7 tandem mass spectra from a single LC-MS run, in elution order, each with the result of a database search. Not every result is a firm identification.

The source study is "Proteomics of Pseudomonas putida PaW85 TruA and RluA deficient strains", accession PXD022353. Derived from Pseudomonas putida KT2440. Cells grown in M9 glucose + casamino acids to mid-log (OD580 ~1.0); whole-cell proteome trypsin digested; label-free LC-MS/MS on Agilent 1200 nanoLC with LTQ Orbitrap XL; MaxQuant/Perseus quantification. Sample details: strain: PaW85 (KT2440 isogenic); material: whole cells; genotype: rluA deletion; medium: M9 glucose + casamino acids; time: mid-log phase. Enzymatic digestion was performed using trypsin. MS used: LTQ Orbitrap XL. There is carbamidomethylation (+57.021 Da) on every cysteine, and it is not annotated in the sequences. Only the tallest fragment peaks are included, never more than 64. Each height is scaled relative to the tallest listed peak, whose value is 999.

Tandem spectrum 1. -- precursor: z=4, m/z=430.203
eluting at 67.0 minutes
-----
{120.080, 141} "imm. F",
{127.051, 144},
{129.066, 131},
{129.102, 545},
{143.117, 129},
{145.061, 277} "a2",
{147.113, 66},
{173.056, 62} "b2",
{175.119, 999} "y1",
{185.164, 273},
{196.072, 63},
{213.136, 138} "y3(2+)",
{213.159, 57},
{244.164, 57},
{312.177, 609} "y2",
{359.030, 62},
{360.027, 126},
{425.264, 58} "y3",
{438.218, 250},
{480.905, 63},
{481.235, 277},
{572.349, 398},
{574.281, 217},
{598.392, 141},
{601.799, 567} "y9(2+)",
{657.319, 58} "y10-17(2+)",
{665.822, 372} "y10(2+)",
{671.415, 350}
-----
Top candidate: DGSQQTERFDEIHR (confidence 90%)
Protein: Lipid-A-disaccharide synthase (lpxB, Q88MG7)

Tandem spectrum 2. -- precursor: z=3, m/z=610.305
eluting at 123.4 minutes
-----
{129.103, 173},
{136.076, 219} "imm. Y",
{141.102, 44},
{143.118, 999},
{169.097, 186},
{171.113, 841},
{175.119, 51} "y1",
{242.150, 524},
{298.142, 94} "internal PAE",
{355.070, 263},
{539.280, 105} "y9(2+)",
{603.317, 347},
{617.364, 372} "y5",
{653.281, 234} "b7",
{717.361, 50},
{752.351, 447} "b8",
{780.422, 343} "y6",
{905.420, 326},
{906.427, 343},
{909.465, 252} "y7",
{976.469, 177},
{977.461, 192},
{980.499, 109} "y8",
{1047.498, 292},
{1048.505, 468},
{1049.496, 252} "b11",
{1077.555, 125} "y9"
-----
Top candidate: AAMGHGQVPAEYSEIIR (confidence 90%)
Protein: Transcriptional regulator, Cro/CI family (PP_1549, Q88MM2)

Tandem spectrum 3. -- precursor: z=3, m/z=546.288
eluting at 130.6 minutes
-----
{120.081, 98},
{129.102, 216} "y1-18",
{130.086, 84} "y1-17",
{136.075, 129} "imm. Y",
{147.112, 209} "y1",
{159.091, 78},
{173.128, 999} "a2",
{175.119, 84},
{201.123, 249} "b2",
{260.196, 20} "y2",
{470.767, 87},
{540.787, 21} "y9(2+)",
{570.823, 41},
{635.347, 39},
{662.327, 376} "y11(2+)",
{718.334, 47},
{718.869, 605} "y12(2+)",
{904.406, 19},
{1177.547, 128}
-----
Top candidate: SLINEYRATEEAIK (confidence 90%)
Protein: Transcriptional regulator MvaT, P16 subunit (PP_1366, Q88N50)

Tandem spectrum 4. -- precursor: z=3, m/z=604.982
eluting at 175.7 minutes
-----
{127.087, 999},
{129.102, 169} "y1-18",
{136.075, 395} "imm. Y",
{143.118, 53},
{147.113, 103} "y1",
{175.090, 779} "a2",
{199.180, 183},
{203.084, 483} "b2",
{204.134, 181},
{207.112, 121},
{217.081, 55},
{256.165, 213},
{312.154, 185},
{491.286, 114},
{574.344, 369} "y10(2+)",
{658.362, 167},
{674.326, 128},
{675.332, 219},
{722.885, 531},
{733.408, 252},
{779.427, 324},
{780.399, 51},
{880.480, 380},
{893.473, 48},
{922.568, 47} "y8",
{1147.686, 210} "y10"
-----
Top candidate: AMAYDNPQALHLLLDK (confidence 90%)
Protein: Uroporphyrinogen decarboxylase (hemE, Q88CV6)

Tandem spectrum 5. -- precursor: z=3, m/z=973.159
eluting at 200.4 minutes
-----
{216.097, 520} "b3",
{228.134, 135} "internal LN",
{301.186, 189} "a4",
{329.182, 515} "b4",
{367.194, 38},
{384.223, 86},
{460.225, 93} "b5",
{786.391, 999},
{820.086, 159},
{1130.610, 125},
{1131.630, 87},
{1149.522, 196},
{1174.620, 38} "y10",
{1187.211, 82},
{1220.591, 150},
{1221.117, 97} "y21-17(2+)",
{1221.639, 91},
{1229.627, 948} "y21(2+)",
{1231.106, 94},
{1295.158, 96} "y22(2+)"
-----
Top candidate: SGALMPTSYHLNLATWHTINALYSQK (confidence 60%)

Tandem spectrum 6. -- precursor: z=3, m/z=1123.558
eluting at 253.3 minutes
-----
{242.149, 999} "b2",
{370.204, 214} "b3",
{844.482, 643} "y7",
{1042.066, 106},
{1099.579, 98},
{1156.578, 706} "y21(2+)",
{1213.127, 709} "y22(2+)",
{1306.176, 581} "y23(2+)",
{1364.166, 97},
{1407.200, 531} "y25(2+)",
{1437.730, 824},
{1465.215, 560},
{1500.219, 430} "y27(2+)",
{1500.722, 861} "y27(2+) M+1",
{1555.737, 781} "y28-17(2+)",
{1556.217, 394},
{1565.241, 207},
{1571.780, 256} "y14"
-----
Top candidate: LQQADSDWIDDGLQLVEQGQLGDGLKEELR (confidence 90%)
Protein: DNA helicase-related protein (PP_3691, Q88GN0)

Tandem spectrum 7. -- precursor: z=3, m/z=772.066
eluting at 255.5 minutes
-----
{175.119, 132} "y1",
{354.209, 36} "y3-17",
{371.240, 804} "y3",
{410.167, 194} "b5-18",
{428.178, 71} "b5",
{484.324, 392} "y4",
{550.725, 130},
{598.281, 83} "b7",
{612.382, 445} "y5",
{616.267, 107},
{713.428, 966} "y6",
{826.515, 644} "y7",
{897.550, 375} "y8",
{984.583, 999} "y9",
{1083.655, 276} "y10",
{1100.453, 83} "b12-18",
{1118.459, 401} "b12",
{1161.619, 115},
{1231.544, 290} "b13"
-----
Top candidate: DGPSAGIGMCTALVSALTQIPVR (confidence 99%)
Protein: Lon protease (lon-II, Q88KI8)